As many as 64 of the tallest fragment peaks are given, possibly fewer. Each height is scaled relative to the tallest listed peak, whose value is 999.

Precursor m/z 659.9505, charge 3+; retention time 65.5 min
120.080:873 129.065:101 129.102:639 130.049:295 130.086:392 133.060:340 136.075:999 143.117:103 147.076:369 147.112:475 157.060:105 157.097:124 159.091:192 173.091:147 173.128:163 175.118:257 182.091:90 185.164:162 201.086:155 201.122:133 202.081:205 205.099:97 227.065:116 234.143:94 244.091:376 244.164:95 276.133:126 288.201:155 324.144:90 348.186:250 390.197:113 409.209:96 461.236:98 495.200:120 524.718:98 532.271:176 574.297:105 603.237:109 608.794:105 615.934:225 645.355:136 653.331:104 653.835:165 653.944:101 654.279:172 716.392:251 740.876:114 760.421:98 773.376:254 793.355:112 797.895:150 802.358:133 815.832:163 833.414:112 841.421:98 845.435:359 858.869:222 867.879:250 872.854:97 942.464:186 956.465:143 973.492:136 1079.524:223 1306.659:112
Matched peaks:
mz,ion
147.112,y1
234.143,y2
348.186,y4
773.376,y8
802.358,y14++
867.879,y15++
244.091,b2
603.237,b9++
815.832,b13++
872.854,b15++
129.102,y1-H2O
130.086,y1-NH3
793.355,y14-H2O++
858.869,y15-H2O++
227.065,b2-NH3
653.944,precursor-H2O+++
654.279,precursor-NH3+++
202.081,int. GGS
159.091,imm. W
Hits:
#1 DQMLVQWHEPVNDGGSK with a calcium ion in place of two protons (+37.947 Da) (unlocalised) (40%)

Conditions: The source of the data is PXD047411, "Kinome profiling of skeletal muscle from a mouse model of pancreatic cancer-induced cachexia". Species: Mus musculus. Protein cleavage by trypsin. Run on Q Exactive HF, fragmented with HCD.